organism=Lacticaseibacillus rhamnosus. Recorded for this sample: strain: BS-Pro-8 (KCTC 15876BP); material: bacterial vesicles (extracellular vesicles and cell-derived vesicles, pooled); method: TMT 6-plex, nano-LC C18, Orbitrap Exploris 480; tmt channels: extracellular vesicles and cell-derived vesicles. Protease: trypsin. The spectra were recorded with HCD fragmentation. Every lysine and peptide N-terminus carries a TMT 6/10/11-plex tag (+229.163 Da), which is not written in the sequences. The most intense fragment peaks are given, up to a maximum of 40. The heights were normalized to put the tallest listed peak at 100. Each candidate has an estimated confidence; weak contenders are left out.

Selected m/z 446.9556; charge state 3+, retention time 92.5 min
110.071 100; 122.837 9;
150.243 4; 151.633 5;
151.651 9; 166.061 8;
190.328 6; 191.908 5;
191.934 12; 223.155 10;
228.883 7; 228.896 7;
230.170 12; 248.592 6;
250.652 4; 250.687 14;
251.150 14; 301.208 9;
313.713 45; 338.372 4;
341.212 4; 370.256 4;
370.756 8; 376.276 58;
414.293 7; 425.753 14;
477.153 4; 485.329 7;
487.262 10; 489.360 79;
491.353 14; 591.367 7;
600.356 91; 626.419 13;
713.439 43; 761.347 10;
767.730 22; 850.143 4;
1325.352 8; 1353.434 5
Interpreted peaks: 376.28 [y1 +K], 489.36 [y2 +I], 626.42 [y3 +H], 313.71 [y3^2+], 370.26 [y4^2+ +L], 301.21 [b1 +A], 414.29 [b2 +L], 485.33 [b3 +A], 600.36 [b4 +D], 713.44 [b5 +L], 425.75 [b6^2+ +H], 223.16 [internal LH-CO], 251.15 [internal LH], 110.07 [H immonium], 230.17 [tag ion]
Best match: ALADLHIK
Confidence: firm, 99%
PTMs: only the fixed ones; Calculated monoisotopic mass: 1337.8437 Da; Precursor mass error: +1.0 ppm; Matched intensity: 72%; Neutral mass: 1337.845 Da